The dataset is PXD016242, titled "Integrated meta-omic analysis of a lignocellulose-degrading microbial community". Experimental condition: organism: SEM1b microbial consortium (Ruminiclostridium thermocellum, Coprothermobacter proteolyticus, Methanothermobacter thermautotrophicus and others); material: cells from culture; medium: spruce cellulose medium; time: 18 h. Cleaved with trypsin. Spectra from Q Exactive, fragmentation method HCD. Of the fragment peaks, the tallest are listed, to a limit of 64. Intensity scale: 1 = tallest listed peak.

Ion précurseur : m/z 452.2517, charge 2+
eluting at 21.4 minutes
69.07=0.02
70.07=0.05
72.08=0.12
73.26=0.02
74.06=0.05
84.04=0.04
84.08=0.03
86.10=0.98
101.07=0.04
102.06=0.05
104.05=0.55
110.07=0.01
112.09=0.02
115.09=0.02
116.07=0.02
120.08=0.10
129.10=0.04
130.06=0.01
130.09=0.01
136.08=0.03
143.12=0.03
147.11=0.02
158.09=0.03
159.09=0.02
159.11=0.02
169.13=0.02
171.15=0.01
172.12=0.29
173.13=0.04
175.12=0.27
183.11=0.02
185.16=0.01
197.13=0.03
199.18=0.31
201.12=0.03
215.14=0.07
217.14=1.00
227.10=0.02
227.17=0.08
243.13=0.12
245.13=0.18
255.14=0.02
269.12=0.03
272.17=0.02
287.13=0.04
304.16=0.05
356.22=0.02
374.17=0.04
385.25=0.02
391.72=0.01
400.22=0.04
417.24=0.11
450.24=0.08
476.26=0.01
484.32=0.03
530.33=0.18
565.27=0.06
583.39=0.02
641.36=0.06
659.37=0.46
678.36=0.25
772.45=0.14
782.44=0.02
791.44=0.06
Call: MLEILER (confidence 0.99)
Modified residues: none
Theoretical neutral mass: 902.4895 Da
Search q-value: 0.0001
Neutral mass: 902.489 Da
Peaks accounted for:
175.12  y1
304.16  y2
417.24  y3
530.33  y4
659.37  y5
772.45  y6
245.13  b2
374.17  b3
158.09  y1-NH3
287.13  y2-NH3
400.22  y3-NH3
641.36  y5-H2O
217.14  a2
199.18  internal IL-CO
215.14  internal LE-CO
227.17  internal IL
243.13  internal LE
356.22  internal LEI
84.04  imm. E-H2O
86.10  imm. L/I
102.06  imm. E
104.05  imm. M
112.09  imm. R-NH3